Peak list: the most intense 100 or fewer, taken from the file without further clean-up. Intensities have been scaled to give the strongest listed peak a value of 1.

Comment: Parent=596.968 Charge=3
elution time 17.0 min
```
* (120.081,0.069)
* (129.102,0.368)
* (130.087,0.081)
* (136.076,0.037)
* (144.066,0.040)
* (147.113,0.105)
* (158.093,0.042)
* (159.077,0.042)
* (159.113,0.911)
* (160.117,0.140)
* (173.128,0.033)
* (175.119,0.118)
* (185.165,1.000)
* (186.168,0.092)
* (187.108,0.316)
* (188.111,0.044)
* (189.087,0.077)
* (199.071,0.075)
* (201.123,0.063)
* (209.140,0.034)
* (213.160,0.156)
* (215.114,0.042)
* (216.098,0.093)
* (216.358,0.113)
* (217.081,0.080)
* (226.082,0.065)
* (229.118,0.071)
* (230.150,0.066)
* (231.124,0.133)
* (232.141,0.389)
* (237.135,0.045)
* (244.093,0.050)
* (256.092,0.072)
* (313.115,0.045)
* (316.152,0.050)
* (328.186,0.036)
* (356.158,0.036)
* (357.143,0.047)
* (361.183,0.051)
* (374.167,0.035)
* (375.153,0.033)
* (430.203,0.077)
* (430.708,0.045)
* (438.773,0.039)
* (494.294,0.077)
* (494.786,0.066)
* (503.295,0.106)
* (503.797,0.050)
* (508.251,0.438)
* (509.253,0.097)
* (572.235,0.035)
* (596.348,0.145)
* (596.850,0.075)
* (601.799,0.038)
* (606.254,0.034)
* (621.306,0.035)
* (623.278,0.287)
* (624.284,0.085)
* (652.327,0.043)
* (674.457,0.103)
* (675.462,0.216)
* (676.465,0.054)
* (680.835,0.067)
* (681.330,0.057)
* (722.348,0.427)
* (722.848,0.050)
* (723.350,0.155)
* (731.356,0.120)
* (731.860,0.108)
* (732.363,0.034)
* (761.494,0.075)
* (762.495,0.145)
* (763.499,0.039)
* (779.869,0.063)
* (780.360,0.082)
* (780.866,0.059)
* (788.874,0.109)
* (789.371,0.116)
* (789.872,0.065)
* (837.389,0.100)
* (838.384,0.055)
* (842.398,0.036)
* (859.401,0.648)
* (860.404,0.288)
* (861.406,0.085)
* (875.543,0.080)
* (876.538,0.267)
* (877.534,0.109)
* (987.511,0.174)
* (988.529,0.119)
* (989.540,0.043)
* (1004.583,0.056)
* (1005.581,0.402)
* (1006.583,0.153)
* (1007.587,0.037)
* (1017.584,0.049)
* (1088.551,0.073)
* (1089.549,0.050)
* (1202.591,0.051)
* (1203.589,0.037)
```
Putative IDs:
#1 VIDTGTNTKHVDFEGR (almost certain, 99%)
Modifications: none
Formula: C76H121N23O27
Intensity explained: 53%
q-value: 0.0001
Order not shown by the fragments: V1-I2, T8-K9
Matched peaks:
a2	185.165
y7	859.401
y4	508.251
y6	722.348
y2	232.141
y7+i	860.404
y5	623.278
b2	213.160
y6+i	723.350
y13²⁺	731.356
y1	175.119
y14²⁺+i	789.371
y14²⁺	788.874
y13²⁺+i	731.860
y4+i	509.253
int. TN	216.098
a2+i	186.168
y5+i	624.284
y7+2i	861.406
y14-NH3²⁺	780.360
int. DT	217.081
int. DT-CO	189.087
y7²⁺	430.203
int. DT-H2O	199.071
y9	1088.551
int. ID	229.118
imm F	120.081
y12²⁺	680.835
int. TK	230.150
y14²⁺+2i	789.872
int. ID-CO	201.123
y14-H2O²⁺	779.869
y14-NH3²⁺+i	780.866
y10	1202.591
y3	361.183
y9+i	1089.549
y7²⁺+i	430.708
int. HV	237.135
y11²⁺	652.327
int. TG	159.077
y1-NH3	158.093
y2-NH3	215.114
y10²⁺	601.799
y10+i	1203.589
b3	328.186
int. TGTN	374.167
int. HV-CO	209.140
y5-NH3	606.254
y13²⁺+2i	732.363
int. DTGT	375.153

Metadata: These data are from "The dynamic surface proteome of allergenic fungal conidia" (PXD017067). The sample: organism: Alternaria alternata; material: resting conidia. Cleaved with trypsin. Spectra from Q Exactive.